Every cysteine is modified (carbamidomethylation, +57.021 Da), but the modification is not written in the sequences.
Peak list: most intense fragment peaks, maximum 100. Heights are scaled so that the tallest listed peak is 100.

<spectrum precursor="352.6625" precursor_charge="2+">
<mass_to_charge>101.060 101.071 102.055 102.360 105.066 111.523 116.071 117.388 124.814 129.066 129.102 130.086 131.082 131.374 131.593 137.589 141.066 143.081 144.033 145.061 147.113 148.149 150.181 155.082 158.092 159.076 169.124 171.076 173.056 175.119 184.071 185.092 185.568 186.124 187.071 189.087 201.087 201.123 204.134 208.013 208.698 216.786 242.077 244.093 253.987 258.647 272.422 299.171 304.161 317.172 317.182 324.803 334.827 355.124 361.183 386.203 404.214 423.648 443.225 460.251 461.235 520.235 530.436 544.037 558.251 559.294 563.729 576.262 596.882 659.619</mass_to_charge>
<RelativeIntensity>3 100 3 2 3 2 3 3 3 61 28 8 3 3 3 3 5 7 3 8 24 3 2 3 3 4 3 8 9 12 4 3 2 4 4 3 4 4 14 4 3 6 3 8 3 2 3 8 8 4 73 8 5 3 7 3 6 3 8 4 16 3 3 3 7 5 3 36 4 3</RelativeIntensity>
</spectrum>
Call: GADGSP(ox)GK, highly likely, 90%
Modifications: oxidation on P6; Elemental formula: C27H45N9O13; Bonds covered: 6 of 7; Order taken from the database: G1-A2
Interpreted peaks:
| m/z | ion |
|---|---|
| 147.113 | y1 |
| 204.134 | y2 |
| 317.182 | y3 |
| 404.214 | y4 |
| 461.235 | y5 |
| 576.262 | y6 |
| 129.066 | b2 |
| 244.093 | b3 |
| 129.102 | y1-H2O |
| 130.086 | y1-NH3 |
| 186.124 | y2-H2O |
| 299.171 | y3-H2O |
| 386.203 | y4-H2O |
| 443.225 | y5-H2O |
| 558.251 | y6-H2O |
| 101.071 | a2 |
| 143.081 | int P(ox)G-CO |
| 145.061 | int GS |
| 159.076 | int AD-CO |
| 171.076 | int P(ox)G |
| 173.056 | int DG |
| 187.071 | int AD |
| 201.087 | int SP(ox) |

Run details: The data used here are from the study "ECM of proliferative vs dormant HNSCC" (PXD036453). The study's record names Homo sapiens and Mus musculus. Recorded for this sample: strain: HEp3; material: tumor xenograft; health: head and neck squamous cell carcinoma; tumor state: dormant; extract: decellularized ECM-enriched insoluble fraction. Digestion protease: trypsin. Analysis was carried out on LTQ Orbitrap Velos.